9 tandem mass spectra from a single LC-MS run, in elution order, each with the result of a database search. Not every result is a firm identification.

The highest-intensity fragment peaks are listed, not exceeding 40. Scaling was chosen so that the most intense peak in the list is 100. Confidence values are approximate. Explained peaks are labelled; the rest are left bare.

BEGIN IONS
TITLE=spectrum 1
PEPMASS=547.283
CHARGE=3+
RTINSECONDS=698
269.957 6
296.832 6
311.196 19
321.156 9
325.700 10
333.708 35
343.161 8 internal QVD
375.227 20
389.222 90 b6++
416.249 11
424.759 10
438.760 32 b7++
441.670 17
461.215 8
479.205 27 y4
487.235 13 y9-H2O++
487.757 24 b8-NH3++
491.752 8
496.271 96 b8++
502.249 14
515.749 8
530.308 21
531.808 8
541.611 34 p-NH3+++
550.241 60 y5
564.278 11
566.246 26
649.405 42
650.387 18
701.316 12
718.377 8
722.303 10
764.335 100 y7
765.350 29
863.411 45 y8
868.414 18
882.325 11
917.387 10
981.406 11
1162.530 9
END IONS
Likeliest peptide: ILREHQVDVAC(+57.02)SGR
Probability: 0.90
Matched intensity: 55%; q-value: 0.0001; From protein: histidine kinase (MXAN_0195, Q1DFU6); Location: 860-873; Protein's organism: Myxococcus xanthus; Residues whose order the peaks leave open: I1-Q6, C11-R14

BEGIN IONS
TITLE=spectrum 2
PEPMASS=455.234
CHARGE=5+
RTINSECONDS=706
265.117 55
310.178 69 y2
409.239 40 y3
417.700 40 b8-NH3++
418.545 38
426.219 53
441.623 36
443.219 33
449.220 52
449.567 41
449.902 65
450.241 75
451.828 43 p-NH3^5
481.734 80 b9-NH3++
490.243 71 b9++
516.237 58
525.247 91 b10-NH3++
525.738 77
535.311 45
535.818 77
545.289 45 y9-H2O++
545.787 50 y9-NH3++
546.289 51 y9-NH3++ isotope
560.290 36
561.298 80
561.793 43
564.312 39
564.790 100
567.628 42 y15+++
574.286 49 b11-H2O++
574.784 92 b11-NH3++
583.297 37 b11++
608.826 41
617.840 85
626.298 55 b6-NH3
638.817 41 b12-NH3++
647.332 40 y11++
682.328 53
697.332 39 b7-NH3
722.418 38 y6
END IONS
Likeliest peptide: QRADTAAHQSVQQEANKVYK
Probability: 0.90
Matched intensity: 46%; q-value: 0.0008; From protein: Uncharacterized protein (MXAN_4024, Q1D570); Location: 121-140; Protein's organism: Myxococcus xanthus; Residues whose order the peaks leave open: Q1-T5, A6-Q9, S10-V11, Q12-E14, A15-K17, Y19-K20

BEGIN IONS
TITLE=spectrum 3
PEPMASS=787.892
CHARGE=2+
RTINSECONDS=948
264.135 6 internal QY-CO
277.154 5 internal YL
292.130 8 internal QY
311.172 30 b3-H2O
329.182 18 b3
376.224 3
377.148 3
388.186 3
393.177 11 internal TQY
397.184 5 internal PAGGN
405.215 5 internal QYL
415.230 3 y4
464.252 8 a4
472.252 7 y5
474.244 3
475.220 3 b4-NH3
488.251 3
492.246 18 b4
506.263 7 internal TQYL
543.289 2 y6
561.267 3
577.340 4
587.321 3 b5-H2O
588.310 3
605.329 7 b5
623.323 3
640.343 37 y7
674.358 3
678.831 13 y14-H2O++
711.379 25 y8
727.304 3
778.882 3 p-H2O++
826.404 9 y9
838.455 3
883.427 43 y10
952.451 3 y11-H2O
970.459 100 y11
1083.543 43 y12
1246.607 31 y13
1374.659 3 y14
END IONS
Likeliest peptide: VTQYLSGDAPAGGNPK
Probability: 0.99
Matched intensity: 93%; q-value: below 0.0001; From protein: Uncharacterized protein (MXAN_4430, Q1D422); Location: 180-195; Protein's organism: Myxococcus xanthus; Residues whose order the peaks leave open: V1-T2, G13-K16

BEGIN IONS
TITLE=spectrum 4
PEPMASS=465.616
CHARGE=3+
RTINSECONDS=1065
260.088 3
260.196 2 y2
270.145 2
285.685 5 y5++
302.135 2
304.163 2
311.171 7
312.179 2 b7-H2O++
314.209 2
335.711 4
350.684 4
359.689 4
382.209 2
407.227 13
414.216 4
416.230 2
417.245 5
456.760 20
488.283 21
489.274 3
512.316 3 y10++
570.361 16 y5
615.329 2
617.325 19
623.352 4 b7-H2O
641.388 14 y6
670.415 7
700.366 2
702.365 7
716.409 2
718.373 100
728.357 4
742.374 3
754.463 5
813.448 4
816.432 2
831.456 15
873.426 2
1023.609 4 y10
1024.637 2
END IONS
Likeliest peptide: TAAKPATIAPNVIK
Probability: 0.90
Matched intensity: 16%; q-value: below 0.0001; From protein: Peptidase, M4 (Thermolysin) family (MXAN_2754, Q1D8Q2); Location: 25-38; Protein's organism: Myxococcus xanthus; Residues whose order the peaks leave open: T1-K4, P5-I8, P10-V12, I13-K14
Looks chimeric with: VLTEALER/2 at m/z 465.77, with 304.163 is y2 | 314.209 is b3 | 417.245 is y3 | 488.283 is y4 | 617.325 is y5 | 718.373 is y6 | 831.456 is y7

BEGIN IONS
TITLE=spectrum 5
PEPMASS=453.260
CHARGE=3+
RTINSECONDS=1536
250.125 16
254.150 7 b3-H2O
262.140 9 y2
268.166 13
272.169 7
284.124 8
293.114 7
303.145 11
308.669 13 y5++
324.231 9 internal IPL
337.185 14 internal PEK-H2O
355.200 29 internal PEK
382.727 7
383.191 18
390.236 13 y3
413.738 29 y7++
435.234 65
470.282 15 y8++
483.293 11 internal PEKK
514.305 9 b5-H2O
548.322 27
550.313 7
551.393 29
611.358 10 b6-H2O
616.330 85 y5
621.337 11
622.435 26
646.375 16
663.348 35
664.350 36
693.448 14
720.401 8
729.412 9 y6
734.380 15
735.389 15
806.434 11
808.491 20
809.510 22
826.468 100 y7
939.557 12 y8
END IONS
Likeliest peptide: AVTFIPLPEKKD
Probability: 0.99
Matched intensity: 46%; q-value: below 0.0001; From protein: DNA topoisomerase (ATP-hydrolyzing) (MXAN_2485, Q1D9G9); Location: 802-813; Protein's organism: Myxococcus xanthus; Residues whose order the peaks leave open: A1-F4, P8-E9, K11-D12

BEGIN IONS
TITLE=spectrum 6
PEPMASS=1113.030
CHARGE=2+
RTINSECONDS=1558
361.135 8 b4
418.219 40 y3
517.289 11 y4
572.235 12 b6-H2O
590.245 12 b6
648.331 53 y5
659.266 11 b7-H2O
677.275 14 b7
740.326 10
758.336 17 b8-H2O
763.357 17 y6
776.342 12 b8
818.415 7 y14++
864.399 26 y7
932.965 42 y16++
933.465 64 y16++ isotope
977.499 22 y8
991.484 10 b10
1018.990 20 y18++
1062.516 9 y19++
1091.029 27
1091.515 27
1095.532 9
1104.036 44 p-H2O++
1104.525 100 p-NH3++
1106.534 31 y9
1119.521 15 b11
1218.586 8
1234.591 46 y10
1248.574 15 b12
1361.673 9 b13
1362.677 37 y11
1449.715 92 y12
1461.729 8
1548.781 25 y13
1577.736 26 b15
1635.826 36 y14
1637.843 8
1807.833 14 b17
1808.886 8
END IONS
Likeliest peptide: TSGDTQSVSKQELTDMVWGR
Probability: 0.99
Matched intensity: 89%; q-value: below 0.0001; From protein: Translation initiation factor IF-2 (infB, Q1DAM6); Location: 442-461; Protein's organism: Myxococcus xanthus; Residues whose order the peaks leave open: G3-D4, T5-Q6, W18-R20

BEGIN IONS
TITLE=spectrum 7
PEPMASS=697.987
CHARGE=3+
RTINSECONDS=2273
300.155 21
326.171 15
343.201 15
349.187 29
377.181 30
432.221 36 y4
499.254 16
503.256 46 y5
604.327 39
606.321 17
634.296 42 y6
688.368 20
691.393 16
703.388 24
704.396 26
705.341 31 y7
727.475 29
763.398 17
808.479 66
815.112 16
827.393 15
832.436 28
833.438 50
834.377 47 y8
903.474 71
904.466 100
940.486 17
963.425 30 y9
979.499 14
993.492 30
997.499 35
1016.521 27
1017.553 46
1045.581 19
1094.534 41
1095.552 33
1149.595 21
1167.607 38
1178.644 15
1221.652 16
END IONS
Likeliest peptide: SAAASEAALEDLEEAMAAADR
Probability: 0.90
Matched intensity: 19%; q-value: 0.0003; From protein: Segregation and condensation protein B (scpB, Q1D5Q1); Location: 282-302; Protein's organism: Myxococcus xanthus; Residues whose order the peaks leave open: S1-L12, A18-R21
Looks chimeric with: ATGFIAEVGAMLGR/2 at m/z 696.87, with 377.181 is b4 | 604.327 is y6 | 703.388 is y7 | 832.436 is y8 | 903.474 is y9

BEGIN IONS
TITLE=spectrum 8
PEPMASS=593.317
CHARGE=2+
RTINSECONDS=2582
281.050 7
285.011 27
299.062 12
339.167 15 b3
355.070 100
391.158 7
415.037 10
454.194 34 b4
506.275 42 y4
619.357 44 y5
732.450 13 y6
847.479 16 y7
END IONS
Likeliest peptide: (-17.03)-QNLDLLSMLR
Probability: 0.90
Matched intensity: 50%; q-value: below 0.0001; From protein: DUF1844 domain-containing protein (MXAN_5089, Q1D280); Location: 63-72; Protein's organism: Myxococcus xanthus; Residues whose order the peaks leave open: Q1-L3, S7-R10

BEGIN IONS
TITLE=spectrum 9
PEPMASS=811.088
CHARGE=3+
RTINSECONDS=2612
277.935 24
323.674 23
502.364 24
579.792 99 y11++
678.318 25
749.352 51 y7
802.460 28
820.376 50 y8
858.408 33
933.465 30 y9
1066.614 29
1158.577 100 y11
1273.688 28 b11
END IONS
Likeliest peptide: WLLEADVLGYLPQIAATESEGR
Probability: 0.60

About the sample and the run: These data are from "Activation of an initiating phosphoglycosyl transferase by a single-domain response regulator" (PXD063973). Organism: Myxococcus xanthus DK 1622. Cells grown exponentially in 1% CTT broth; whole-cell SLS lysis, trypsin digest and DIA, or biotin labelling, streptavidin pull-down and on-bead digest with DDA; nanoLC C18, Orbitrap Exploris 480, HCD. The sample: strain: DK1622 background; material: cells. Peptides were produced with trypsin as the protease. How were the spectra acquired? On Orbitrap Exploris 480, using HCD.